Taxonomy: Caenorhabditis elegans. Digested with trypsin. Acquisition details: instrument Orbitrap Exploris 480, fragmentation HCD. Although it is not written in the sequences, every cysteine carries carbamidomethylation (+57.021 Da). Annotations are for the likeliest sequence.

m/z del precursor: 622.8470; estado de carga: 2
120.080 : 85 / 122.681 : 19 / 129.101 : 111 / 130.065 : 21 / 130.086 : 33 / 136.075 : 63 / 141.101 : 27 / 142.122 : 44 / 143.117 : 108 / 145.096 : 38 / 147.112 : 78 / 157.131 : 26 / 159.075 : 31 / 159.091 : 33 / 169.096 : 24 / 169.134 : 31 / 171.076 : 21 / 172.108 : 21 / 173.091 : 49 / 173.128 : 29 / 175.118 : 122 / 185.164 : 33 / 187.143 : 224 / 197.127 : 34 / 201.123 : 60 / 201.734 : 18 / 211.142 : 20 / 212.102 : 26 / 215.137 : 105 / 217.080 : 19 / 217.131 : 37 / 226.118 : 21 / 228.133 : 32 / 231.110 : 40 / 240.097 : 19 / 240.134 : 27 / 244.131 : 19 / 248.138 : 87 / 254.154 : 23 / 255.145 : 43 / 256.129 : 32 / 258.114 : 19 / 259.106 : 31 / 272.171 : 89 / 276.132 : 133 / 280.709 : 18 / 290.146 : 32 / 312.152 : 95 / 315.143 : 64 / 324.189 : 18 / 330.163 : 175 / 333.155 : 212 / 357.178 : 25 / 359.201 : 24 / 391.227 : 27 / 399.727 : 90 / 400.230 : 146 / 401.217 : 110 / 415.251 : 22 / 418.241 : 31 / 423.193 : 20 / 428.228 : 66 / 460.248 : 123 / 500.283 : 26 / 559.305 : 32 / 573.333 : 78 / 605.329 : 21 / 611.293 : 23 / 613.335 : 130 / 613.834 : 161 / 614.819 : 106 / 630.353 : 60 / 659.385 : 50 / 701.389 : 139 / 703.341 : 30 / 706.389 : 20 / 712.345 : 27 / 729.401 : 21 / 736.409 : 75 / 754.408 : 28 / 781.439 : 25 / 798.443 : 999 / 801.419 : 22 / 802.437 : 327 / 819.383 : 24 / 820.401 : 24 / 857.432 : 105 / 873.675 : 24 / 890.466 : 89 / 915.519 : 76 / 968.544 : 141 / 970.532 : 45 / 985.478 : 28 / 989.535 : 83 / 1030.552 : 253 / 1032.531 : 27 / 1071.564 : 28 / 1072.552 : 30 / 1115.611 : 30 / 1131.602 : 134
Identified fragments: 175.118 y1 +R | 290.146 y2 +D | 460.248 y4 +GI | 573.333 y5 +I | 701.389 y6 +Q | 802.437 y7 +T | 915.519 y8 +I | 1030.552 y9 +D | 1131.602 y10 +T | 215.137 b2 +IT | 330.163 b3 +D | 197.127 b2-H2O | 312.152 b3-H2O | 187.143 a2 | 613.834 prec-H2O(2+)
Ranked matches:
* ITDITQIGIDR	very high, 99%
Chemical formula: C53H93N15O19
Monoisotopic mass: 1243.6772 Da
Matched intensity: 30%
Bond coverage: 9 of 10
Species: Caenorhabditis elegans
Neutral mass: 1243.679 Da